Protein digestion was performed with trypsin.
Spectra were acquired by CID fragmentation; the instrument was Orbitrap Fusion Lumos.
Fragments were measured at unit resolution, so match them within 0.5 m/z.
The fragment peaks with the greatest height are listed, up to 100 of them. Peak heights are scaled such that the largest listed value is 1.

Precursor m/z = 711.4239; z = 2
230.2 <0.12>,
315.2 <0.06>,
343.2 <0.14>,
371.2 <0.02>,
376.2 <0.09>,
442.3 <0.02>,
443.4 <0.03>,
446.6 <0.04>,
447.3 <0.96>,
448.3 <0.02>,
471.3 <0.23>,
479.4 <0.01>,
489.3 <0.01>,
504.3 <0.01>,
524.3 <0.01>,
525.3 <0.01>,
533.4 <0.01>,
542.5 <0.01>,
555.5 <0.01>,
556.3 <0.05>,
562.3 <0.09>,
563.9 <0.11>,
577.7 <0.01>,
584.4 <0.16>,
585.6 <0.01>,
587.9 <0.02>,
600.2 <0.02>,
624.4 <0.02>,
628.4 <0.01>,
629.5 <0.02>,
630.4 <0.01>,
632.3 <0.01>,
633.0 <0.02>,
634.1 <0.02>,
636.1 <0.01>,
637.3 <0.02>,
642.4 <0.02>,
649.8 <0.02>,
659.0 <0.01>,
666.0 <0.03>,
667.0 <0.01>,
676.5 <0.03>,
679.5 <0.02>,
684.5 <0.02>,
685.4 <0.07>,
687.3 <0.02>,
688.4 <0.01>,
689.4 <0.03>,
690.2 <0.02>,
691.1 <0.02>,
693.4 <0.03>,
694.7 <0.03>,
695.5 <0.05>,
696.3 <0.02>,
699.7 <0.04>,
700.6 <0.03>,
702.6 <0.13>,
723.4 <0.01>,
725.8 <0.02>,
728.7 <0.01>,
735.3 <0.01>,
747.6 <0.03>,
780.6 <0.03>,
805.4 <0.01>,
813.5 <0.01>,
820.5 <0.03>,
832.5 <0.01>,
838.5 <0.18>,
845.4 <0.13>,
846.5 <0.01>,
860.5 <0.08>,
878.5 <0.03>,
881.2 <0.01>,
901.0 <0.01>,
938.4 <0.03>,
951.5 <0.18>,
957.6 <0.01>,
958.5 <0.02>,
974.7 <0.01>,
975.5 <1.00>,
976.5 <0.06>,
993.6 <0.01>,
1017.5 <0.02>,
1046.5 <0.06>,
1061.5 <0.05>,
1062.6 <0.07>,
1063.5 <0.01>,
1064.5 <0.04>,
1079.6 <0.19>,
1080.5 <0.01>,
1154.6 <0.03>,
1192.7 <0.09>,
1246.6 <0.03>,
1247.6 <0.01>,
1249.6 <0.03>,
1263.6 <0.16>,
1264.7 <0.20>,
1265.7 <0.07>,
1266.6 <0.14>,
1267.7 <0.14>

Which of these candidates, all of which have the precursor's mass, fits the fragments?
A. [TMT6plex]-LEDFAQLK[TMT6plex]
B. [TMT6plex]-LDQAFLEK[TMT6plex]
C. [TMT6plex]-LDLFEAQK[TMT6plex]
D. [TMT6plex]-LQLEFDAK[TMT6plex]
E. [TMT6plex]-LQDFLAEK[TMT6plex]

Select D ([TMT6plex]-LQLEFDAK[TMT6plex]). The matched b and y ions number 7 for A, 4 for B, 5 for C, 12 for D and 8 for E.

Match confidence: 99%
Ion assignments: y1 +K[TMT6plex] 376.2 | y2 +A 447.3 | y3 +D 562.3 | y5 +EF 838.5 | y6 +L 951.5 | y7 +Q 1079.6 | b1 +[TMT6plex]-L 343.2 | b2 +Q 471.3 | b3 +L 584.4 | b5 +EF 860.5 | b6 +D 975.5 | b7 +A 1046.5 | y5-H2O 820.5 | y7-H2O 1061.5 | y7-NH3 1062.6 | b4-H2O 695.5 | a1 315.2 | a2 443.4 | a3 556.3 | a4 685.4 | parent-H2O++ 702.6 | y2 iso1 448.3 | b3 iso1 585.6 | b6 iso1 976.5 | y7-NH3 iso1 1063.5 | y7 iso1 1080.5